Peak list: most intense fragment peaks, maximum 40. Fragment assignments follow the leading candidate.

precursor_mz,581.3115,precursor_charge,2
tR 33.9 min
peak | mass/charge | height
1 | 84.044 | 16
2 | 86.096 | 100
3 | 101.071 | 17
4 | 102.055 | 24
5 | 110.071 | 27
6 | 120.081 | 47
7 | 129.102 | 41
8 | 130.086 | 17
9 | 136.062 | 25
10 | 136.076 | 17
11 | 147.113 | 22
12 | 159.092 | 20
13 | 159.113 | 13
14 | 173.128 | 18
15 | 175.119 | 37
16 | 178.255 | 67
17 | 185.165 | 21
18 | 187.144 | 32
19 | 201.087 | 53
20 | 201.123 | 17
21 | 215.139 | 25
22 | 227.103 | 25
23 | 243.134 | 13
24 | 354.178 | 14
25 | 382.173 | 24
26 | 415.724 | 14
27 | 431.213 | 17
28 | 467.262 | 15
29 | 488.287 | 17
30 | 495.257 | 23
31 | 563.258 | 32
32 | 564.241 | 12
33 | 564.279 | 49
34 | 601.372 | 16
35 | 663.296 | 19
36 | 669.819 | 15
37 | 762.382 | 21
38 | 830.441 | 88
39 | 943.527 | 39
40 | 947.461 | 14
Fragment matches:
* 84.044 = Imm-E-H2O
* 86.096 = Imm-L/I
* 102.055 = Imm-E
* 136.076 = Imm-Y
* 201.087 = y2-H2O
* 415.724 = b7(2+)
* 488.287 = b4
* 601.372 = b5
* 830.441 = b7
* 943.527 = b8
First choice: KPYVLNDLEA (moderate)

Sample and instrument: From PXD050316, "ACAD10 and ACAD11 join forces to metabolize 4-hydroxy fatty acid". Source organism: Homo sapiens. Sample details: material: cell lysate affinity pull-down; extract: anti-HA pull-down. The protein sample was treated with trypsin for digestion. Which instrument and fragmentation? Orbitrap Fusion Lumos and HCD.